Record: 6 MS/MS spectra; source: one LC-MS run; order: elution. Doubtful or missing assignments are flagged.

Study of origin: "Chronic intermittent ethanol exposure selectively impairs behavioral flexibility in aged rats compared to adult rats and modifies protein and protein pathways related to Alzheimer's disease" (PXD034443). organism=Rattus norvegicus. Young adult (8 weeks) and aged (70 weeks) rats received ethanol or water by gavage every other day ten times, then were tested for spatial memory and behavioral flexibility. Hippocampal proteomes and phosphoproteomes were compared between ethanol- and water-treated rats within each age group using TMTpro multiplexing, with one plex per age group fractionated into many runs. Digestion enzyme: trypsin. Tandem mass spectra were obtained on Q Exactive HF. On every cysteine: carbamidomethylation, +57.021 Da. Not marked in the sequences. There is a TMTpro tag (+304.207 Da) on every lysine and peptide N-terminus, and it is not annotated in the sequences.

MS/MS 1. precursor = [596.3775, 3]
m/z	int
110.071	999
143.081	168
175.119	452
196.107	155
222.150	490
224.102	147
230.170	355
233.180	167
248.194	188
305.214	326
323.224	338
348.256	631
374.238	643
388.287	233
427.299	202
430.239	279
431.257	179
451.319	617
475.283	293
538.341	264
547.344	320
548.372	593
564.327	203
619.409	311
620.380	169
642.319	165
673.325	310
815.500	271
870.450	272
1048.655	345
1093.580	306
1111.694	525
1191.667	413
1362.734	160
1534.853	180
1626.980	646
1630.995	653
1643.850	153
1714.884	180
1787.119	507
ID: KATGTATPK
Match confidence: very likely, 90%
Peaks accounted for:
305.214: tag ion
431.257: y6-17^2
451.319: y1
548.372: y2
620.380: b7^2
1787.119: parent

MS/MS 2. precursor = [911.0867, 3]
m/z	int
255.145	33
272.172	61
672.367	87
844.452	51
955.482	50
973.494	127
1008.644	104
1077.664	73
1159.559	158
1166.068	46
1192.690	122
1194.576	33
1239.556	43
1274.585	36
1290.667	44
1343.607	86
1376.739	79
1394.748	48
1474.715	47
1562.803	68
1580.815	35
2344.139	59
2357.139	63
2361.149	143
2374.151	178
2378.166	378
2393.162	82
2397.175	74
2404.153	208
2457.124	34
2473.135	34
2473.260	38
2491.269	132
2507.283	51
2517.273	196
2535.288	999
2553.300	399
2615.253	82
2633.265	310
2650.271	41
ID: KRDS(ph)DS(ph)DADEATPTTTPR
Match confidence: near certain, 99%
Peaks accounted for:
255.145: y2-17
272.172: y2
672.367: y6
844.452: y8
955.482: y9-18
973.494: y9
1008.644: b3
1077.664: b4-98
1159.559: y11
1192.690: b5-98
1274.585: y12
1290.667: b5
1343.607: y13-98
1474.715: b7-98

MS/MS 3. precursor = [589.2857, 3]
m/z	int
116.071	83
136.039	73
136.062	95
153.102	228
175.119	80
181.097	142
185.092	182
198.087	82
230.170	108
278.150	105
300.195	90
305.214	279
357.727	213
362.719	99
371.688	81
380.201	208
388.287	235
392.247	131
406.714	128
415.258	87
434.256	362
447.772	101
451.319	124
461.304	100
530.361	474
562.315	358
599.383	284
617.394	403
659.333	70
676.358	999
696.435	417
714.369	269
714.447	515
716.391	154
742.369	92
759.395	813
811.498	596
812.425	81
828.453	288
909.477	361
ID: EQNT(ph)PPKS(ph)P
Match confidence: near certain, 99%
Peaks accounted for:
116.071: y1
185.092: y2-98
305.214: tag ion
357.727: y4-98^2
406.714: y4^2
434.256: b1
530.361: int PK
562.315: b2
617.394: y3-98
659.333: b3-17
676.358: b3
714.447: y4-98
759.395: b4-98
811.498: y5-98
812.425: y4
909.477: y5

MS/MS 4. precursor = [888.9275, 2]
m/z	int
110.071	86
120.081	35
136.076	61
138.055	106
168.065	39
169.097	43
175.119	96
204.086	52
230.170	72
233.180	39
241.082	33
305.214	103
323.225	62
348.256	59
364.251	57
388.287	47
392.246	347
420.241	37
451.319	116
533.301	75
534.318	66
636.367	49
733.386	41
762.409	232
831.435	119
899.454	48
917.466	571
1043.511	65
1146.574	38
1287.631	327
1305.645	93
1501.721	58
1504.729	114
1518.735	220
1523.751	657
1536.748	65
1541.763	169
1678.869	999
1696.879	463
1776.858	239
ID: SPFGS(ph)PSAEALSSR
Match confidence: very likely, 90%
Peaks accounted for:
120.081: immonium F
175.119: y1
305.214: tag ion
364.251: a1
392.246: b1
533.301: y5
636.367: b3
733.386: y7
762.409: b5-98
899.454: y9-18
917.466: y9
1043.511: y11-98
1146.574: b9-98
1287.631: y13-98
1776.858: parent

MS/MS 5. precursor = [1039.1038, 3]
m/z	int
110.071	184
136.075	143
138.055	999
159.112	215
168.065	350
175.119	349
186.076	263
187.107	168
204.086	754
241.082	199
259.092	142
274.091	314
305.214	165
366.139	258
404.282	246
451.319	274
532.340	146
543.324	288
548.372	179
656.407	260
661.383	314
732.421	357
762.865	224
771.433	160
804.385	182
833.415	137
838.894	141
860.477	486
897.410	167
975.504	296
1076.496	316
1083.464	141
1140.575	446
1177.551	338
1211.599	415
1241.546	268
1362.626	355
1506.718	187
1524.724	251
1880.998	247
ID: VQEAQDSDS(ph)DTEGGATGGEAEM(ox)DFLR
Match confidence: toss-up, 40%
Not ruled out: VQEAQDSDSDT(ph)EGGATGGEAEM(ox)DFLR, long shot, 35%; VQEAQDS(ph)DSDTEGGATGGEAEM(ox)DFLR, long shot, 10%; other, long shot, 15%
Peaks accounted for for the first candidate:
175.119: y1
305.214: tag ion
404.282: b1
532.340: b2
661.383: b3
732.421: b4
833.415: y7-64
860.477: b5
897.410: y7
975.504: b6
1076.496: y10-64
1177.551: y11-64
1241.546: y11
1362.626: y14-64

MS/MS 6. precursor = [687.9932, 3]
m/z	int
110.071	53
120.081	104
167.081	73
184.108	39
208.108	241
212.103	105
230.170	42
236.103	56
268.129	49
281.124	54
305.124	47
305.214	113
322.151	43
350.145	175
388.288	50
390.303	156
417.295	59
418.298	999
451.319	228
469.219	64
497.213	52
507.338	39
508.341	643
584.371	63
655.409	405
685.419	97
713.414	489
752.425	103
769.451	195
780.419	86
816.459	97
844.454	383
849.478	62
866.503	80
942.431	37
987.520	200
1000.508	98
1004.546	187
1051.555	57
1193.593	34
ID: IPS(ph)EMSS(ph)PNFGK
Match confidence: very likely, 85%
Not ruled out: IPS(ph)EMS(ph)SPNFGK, long shot, 15%
Peaks accounted for for the first candidate:
120.081: immonium F
184.108: int PN-28
212.103: int PN
305.214: tag ion
390.303: a1
418.298: b1
451.319: y1
508.341: y2
584.371: b3-98
655.409: y3
713.414: b4-98
752.425: y4-17
769.451: y4
844.454: b5-98
849.478: y5-17
866.503: y5
942.431: b5